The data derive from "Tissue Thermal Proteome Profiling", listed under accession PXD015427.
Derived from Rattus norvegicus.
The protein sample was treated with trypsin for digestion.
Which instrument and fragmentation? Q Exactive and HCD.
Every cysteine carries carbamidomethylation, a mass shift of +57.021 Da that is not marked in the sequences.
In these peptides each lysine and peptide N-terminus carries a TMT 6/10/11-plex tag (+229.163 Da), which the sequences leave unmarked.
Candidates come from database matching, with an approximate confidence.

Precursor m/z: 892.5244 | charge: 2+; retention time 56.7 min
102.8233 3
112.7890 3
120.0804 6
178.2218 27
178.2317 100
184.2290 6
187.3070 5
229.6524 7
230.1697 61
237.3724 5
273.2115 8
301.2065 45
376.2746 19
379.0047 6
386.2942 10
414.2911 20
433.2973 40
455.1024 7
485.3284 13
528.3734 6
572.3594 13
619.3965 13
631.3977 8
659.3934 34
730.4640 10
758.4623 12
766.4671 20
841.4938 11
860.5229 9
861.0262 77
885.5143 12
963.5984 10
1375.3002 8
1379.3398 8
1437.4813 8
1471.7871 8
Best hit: ALASSVM(+15.99)IFSVGK - 99%
Precursor mass error: +1.3 ppm | Share of listed intensity explained: 53% | Backbone bonds with an ion: 10 of 12 | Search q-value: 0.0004 | Measured neutral mass: 1783.034 Da | Residues whose order the peaks leave open: M7-I8, S10-V11
Labelled peaks:
102.8233 3 n/a
112.7890 3 n/a
120.0804 6 F immonium
178.2218 27 n/a
178.2317 100 n/a
184.2290 6 n/a
187.3070 5 n/a
229.6524 7 n/a
230.1697 61 tag ion
237.3724 5 n/a
273.2115 8 a1
301.2065 45 b1
376.2746 19 y1
379.0047 6 n/a
386.2942 10 a2
414.2911 20 b2
433.2973 40 y2
455.1024 7 n/a
485.3284 13 b3
528.3734 6 n/a
572.3594 13 b4
619.3965 13 y4
631.3977 8 a5
659.3934 34 b5
730.4640 10 a6
758.4623 12 b6
766.4671 20 y5
841.4938 11 b7-CH4SO
860.5229 9 prec-CH4SO^2
861.0262 77 n/a
885.5143 12 n/a
963.5984 10 n/a
1375.3002 8 n/a
1379.3398 8 n/a
1437.4813 8 n/a
1471.7871 8 n/a